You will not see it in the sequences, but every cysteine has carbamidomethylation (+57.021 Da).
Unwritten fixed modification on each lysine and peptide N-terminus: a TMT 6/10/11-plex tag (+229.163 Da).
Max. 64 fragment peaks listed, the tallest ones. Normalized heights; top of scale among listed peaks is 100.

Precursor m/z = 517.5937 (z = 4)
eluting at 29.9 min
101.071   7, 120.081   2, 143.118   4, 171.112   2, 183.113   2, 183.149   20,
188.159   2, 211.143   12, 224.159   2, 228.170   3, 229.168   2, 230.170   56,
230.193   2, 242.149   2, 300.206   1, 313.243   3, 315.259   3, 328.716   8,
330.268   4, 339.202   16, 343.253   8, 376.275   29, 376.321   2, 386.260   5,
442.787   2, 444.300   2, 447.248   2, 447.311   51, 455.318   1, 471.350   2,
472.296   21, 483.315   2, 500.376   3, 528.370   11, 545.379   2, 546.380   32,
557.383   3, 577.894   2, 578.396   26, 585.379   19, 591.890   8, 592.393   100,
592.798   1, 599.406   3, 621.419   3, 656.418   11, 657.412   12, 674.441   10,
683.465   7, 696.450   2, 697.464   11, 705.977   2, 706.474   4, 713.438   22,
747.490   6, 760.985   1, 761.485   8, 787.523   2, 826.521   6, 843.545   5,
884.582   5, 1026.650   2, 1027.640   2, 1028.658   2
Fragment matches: 376.275 (y1 +K) | 447.311 (y2 +A) | 224.159 (y2(2+)) | 546.380 (y3 +V) | 674.441 (y4 +Q) | 787.523 (y5 +L) | 884.582 (y6 +P) | 442.787 (y6(2+)) | 621.419 (y7(2+) +K) | 706.474 (y9(2+) +GL) | 343.253 (b1 +L) | 472.296 (b2 +E) | 585.379 (b3 +L) | 656.418 (b4 +A) | 713.438 (b5 +G) | 826.521 (b6 +L) | 592.393 (b7(2+) +K) | 697.464 (b9(2+) +PL) | 761.485 (b10(2+) +Q) | 528.370 (y3-H2O) | 657.412 (y4-NH3) | 315.259 (a1) | 444.300 (a2) | 557.383 (a3) | 143.118 (GL-CO internal) | 171.112 (GL internal) | 183.149 (PL-CO internal) | 211.143 (PL internal) | 242.149 (LQ internal) | 339.202 (PLQ internal) | 455.318 (KP internal) | 471.350 (LK internal) | 599.406 (AGLK internal) | 101.071 (immonium Q) | 230.170 (intact tag)
Hits:
1) LELAGLKPLQVAK: very high, 99%
Modified residues: only the fixed ones
Formula: C88[13C]12H174N19[15N]3O23
Precursor error: +1.0 ppm
Backbone bonds with an ion: 12 of 12
Precursor neutral mass: 2066.346 Da

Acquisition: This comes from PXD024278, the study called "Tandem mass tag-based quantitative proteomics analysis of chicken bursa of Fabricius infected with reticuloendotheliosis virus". Organism of origin: Gallus gallus. Experimental condition: strain: specific-pathogen-free chicken; material: bursa of Fabricius; fraction: 5. The peptides result from digestion with trypsin. The mass spectrometer used was Q Exactive Plus, with HCD as the fragmentation method.